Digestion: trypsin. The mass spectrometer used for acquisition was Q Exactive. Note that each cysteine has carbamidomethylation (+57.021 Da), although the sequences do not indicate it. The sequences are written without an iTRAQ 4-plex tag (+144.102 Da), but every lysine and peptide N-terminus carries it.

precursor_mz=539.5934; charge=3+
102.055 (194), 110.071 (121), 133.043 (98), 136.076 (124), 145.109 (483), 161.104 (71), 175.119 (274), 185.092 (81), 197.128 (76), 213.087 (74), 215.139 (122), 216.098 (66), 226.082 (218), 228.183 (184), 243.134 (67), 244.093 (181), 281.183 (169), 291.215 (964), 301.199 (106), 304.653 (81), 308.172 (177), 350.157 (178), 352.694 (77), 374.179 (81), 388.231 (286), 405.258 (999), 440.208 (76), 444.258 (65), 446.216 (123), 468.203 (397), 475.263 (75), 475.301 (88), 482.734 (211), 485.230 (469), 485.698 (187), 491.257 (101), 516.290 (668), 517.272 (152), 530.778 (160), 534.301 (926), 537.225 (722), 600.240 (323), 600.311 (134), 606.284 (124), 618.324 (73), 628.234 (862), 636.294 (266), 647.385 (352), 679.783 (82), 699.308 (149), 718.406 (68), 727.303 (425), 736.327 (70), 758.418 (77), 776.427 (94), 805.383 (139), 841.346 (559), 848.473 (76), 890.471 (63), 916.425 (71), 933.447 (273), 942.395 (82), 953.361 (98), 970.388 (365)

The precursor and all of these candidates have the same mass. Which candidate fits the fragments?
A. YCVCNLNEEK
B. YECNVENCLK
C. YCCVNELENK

Result: C, YCCVNELENK.

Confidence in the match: 99%
Ions assigned:
y(1): 291.215
y(2): 405.258
y(3): 534.301
y(4): 647.385
y(5): 776.427
y(6): 890.471
b(1): 308.172
b(2): 468.203
b(3): 628.234
b(4): 727.303
b(5): 841.346
b(6): 970.388
y(2)-NH3: 388.231
y(3)-H2O: 516.290
y(3)-NH3: 517.272
y(5)-H2O: 758.418
b(6)-NH3: 953.361
a(2): 440.208
a(3): 600.240
a(4): 699.308
a(6): 942.395
internal EL-CO: 215.139
internal NE-CO: 216.098
internal NE-H2O: 226.082
internal EL: 243.134
internal NE: 244.093
E immonium: 102.055
C(cam) immonium: 133.043
Y immonium: 136.076
intact tag: 145.109